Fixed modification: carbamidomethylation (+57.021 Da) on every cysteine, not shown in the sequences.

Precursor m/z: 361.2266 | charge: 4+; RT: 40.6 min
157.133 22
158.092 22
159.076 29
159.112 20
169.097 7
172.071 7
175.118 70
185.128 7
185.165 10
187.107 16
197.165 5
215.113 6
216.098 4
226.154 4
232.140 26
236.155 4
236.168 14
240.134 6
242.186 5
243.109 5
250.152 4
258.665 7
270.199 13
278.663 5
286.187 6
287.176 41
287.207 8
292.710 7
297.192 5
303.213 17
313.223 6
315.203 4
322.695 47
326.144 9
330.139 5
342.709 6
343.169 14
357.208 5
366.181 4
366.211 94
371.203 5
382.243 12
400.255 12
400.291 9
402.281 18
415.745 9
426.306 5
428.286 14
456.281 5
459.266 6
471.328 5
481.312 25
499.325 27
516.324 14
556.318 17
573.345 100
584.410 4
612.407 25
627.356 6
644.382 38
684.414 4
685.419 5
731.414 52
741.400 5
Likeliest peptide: ALKSVLVSAGNVKR
Certainty: very high
Could also be: none found
Share of listed intensity explained: 82% | Source protein: Cytoplasmic dynein 1 heavy chain 1 (DYNC1H1, Q14204) | Measured neutral mass: 1440.877 Da | Order not shown by the fragments: A1-L2
Peak identities: 157.133 -> a2, 158.092 -> y1-NH3, 159.076 -> int SA, 159.112 -> int SV-CO, 169.097 -> int SV-H2O, 172.071 -> int GN, 175.118 -> y1, 185.128 -> b2, 187.107 -> int SV, 216.098 -> int SAG, 242.186 -> int LK, 243.109 -> int AGN, 250.152 -> y4-NH3^2, 258.665 -> y4^2, 278.663 -> y5-NH3^2, 286.187 -> y2-NH3, 287.176 -> y5^2, 297.192 -> int KSV-H2O, 303.213 -> y2, 313.223 -> b3, 315.203 -> int KSV, 322.695 -> y6^2, 330.139 -> int SAGN, 357.208 -> y7-H2O^2, 366.211 -> y7^2, 382.243 -> b4-H2O, 400.255 -> b4, 402.281 -> y3, 415.745 -> y8^2, 428.286 -> int LKSV, 471.328 -> a5, 481.312 -> b5-H2O, 499.325 -> b5, 516.324 -> y4, 556.318 -> y5-NH3, 573.345 -> y5, 584.410 -> a6, 612.407 -> b6, 627.356 -> y6-NH3, 644.382 -> y6, 731.414 -> y7

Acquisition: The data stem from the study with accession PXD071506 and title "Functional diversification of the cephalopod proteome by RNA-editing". Species listed for the study: Homo sapiens and Doryteuthis pealeii. The protease used was trypsin. Instrument used: Orbitrap Exploris 480. Fragmentation used: HCD.